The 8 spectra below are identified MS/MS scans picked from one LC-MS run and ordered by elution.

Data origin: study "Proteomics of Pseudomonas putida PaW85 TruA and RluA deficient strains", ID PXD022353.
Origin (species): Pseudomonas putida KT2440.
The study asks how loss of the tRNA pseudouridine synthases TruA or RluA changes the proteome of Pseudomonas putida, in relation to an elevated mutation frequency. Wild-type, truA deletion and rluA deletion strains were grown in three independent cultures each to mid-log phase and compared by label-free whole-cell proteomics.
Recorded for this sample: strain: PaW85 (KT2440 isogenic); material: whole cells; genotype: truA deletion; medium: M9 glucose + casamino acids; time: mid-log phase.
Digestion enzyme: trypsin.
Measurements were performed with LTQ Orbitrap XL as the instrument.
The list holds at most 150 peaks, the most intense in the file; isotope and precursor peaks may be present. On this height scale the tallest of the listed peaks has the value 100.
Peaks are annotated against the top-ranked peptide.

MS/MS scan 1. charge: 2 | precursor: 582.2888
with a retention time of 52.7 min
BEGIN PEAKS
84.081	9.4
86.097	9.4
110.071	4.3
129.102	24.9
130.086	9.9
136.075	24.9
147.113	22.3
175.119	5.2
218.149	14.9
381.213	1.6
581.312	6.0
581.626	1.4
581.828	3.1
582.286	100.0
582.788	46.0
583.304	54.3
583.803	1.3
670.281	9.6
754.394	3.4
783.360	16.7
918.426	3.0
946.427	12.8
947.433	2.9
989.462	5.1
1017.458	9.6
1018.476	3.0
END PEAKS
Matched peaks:
* 147.113 = y1 +K
* 218.149 = y2 +A
* 381.213 = y3 +Y
* 670.281 = b6
* 783.360 = b7 +I
* 946.427 = b8 +Y
* 1017.458 = b9 +A
* 129.102 = y1-H2O
* 130.086 = y1-NH3
* 918.426 = a8
* 989.462 = a9
* 582.286 = precursor^2+
* 84.081 = immonium K-NH3
* 86.097 = immonium L/I
* 136.075 = immonium Y
* 582.788 = precursor^2+ isotope
* 947.433 = b8 isotope
Assignment: (pyro)-QSERGEIYAK
Chance of being right: 90%
Formula: C50H78N14O18
Calculated mass: 1162.5619 Da
Explained intensity: 80%
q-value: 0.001
Residues whose order the peaks leave open: Q1-E6

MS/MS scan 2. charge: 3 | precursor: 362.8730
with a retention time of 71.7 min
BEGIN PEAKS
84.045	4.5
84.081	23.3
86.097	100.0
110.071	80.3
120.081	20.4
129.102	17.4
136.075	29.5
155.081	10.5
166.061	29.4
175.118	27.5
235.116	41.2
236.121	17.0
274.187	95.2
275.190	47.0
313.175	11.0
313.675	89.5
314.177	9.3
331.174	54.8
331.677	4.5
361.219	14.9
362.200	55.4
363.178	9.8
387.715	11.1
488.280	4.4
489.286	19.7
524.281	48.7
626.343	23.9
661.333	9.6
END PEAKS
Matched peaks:
* 175.118 = y1 +R
* 361.219 = y3 +VS
* 524.281 = y4 +Y
* 661.333 = y5 +H
* 331.174 = y5^2+
* 387.715 = y6^2+ +I
* 84.045 = immonium Q-NH3
* 86.097 = immonium L/I
* 110.071 = immonium H
* 136.075 = immonium Y
* 331.677 = y5^2+ isotope
Assignment: QAIIHYVSR
Chance of being right: 99%
Formula: C49H79N15O13
Calculated mass: 1085.5982 Da
Explained intensity: 42%
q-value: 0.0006
Residues whose order the peaks leave open: Q1-I3, V7-S8

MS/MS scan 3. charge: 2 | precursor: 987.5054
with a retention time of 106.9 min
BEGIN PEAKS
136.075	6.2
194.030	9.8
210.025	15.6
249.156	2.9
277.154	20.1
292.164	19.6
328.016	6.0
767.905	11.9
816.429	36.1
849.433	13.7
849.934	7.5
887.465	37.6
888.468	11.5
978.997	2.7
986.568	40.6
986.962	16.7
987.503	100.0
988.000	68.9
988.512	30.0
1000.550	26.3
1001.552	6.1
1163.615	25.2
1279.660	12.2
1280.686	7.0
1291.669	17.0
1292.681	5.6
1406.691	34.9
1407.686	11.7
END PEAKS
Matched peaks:
* 816.429 = y8
* 887.465 = y9 +A
* 1000.550 = y10 +L
* 1163.615 = y11 +Y
* 1291.669 = y12 +Q
* 1406.691 = y13 +D
* 767.905 = y14^2+ +K
* 849.433 = y15^2+ +Y
* 277.154 = b2 +LY
* 249.156 = a2
* 978.997 = precursor-NH3^2+
* 987.503 = precursor^2+
* 292.164 = internal-YK
* 136.075 = immonium Y
* 849.934 = y15^2+ isotope
* 888.468 = y9 isotope
* 988.000 = precursor^2+ isotope
* 1001.552 = y10 isotope
* 1292.681 = y12 isotope
* 1407.686 = y13 isotope
Assignment: LYYKDQYLAGANTQVAR
Chance of being right: 99%
Formula: C89H136N24O27
Calculated mass: 1973.0007 Da
Explained intensity: 77%
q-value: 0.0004
Residues whose order the peaks leave open: L1-Y2, G10-R17

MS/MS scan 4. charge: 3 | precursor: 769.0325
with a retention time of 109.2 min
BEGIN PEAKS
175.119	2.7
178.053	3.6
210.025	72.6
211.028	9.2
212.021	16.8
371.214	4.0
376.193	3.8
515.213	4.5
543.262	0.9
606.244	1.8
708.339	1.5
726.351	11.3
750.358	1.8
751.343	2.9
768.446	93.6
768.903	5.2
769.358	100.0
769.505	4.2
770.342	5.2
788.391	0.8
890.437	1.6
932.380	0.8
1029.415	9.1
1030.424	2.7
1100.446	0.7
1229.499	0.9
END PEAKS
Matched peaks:
* 175.119 = y1 +R
* 376.193 = y4 +GSG
* 606.244 = y6 +DD
* 932.380 = y8 +YY
* 1029.415 = y9 +P
* 515.213 = y9^2+
* 1100.446 = y10 +A
* 1229.499 = y11 +E
* 1030.424 = y9 isotope
Assignment: GLDNAVQHKIEAPYYDDGSGR
Chance of being right: 90%
Formula: C99H149N29O35
Calculated mass: 2304.0771 Da
Explained intensity: 7%
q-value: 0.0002
Residues whose order the peaks leave open: G1-I10, G18-G20

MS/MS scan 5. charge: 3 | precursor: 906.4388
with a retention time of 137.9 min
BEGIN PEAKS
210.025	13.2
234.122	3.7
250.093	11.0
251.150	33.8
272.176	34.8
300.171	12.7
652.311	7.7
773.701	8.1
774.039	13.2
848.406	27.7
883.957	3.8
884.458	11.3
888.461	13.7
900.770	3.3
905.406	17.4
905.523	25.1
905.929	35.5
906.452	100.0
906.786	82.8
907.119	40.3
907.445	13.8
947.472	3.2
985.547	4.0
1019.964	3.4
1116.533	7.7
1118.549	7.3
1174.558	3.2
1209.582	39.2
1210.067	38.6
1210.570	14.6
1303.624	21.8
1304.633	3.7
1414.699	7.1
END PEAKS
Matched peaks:
* 848.406 = y7
* 947.472 = y8 +V
* 1118.549 = y10 +GN
* 1303.624 = y13 +GGA
* 652.311 = y13^2+
* 1116.533 = y21^2+
* 1209.582 = y23^2+ +AD
* 300.171 = b2 +WL
* 1414.699 = b12
* 272.176 = a2
* 900.770 = precursor-NH3^3+
* 1304.633 = y13 isotope
Assignment: WLADTENRSDLIGGAGNVSLDDKDR
Chance of being right: 90%
Formula: C113H181N35O43
Calculated mass: 2716.3052 Da
Explained intensity: 26%
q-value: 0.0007
Residues whose order the peaks leave open: W1-L2, A3-D4, T5-I12, G13-A15, G16-N17, S19-R25

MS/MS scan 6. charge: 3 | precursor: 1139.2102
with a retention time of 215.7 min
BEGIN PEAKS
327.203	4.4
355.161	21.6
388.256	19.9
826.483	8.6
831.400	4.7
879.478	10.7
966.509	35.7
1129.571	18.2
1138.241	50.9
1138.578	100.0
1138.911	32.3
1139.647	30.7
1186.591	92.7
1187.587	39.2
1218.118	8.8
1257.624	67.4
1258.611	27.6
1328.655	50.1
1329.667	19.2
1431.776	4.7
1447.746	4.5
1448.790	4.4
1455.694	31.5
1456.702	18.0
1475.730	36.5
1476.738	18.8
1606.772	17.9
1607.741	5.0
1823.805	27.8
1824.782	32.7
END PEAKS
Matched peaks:
* 388.256 = y4
* 879.478 = y8
* 966.509 = y9 +S
* 1129.571 = y10 +Y
* 1186.591 = y11 +G
* 1257.624 = y12 +A
* 1328.655 = y13 +A
* 1475.730 = y14 +F
* 1606.772 = y15 +M
* 1455.694 = b16
* 327.203 = internal-TPK
* 355.161 = internal-PEQ
* 1187.587 = y11 isotope
* 1329.667 = y13 isotope
* 1456.702 = b16 isotope
* 1476.738 = y14 isotope
Assignment: LSTPKELGGAGGDGTNPEQMFAAGYSAC(cam)FIGALK
Chance of being right: 90%
Formula: C149H231N39O49S2
Calculated mass: 3414.6224 Da
Explained intensity: 59%
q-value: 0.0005
Residues whose order the peaks leave open: L1-N16, P17-Q19, A27-I30, G31-K34

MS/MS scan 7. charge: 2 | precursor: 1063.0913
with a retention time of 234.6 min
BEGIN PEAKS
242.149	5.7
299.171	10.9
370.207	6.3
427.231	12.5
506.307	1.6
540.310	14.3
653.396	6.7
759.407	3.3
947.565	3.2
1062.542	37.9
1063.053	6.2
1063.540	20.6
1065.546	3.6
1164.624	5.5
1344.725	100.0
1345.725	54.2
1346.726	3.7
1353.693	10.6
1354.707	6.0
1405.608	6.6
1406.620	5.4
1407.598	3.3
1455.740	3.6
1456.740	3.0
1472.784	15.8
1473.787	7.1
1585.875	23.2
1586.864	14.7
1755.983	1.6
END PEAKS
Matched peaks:
* 506.307 = y4
* 947.565 = y8
* 1344.725 = y12
* 1472.784 = y13 +Q
* 1585.875 = y14 +L
* 1755.983 = y16 +GI
* 299.171 = b3 +AVQ
* 370.207 = b4 +A
* 427.231 = b5 +G
* 540.310 = b6 +I
* 653.396 = b7 +L
* 242.149 = internal-LQ
* 1345.725 = y12 isotope
* 1346.726 = y12 2nd isotope
* 1473.787 = y13 isotope
Assignment: AVQAGILQPGQDQSLLAFLR
Chance of being right: 90%
Formula: C95H157N27O28
Calculated mass: 2124.1691 Da
Explained intensity: 67%
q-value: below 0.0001
Residues whose order the peaks leave open: A1-Q3, P9-D12, Q13-L16, A17-R20

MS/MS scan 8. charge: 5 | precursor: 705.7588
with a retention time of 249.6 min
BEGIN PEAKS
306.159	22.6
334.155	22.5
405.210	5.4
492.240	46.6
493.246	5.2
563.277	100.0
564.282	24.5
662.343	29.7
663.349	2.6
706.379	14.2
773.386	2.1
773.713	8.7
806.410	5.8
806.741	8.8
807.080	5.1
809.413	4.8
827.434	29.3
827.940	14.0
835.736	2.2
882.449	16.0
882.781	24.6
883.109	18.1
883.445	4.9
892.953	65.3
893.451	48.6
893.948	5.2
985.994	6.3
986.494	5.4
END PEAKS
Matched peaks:
* 405.210 = y3 +TER
* 492.240 = y4 +S
* 563.277 = y5 +A
* 662.343 = y6 +V
* 809.413 = y7 +F
* 773.386 = b20^3+
* 806.410 = b21^3+ +V
* 882.449 = b23^3+ +ID
* 493.246 = y4 isotope
* 564.282 = y5 isotope
* 663.349 = y6 isotope
* 806.741 = b21^3+ isotope
* 807.080 = b21^3+ 2nd isotope
* 882.781 = b23^3+ isotope
* 883.109 = b23^3+ 2nd isotope
* 883.445 = b23^3+ 3rd isotope
Assignment: IAFDPQHTPPRELSKDEIQDVIDAFVASTER
Chance of being right: 90%
Formula: C155H242N42O52
Calculated mass: 3523.7583 Da
Explained intensity: 55%
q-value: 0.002
Residues whose order the peaks leave open: I1-D20, I22-D23, T29-R31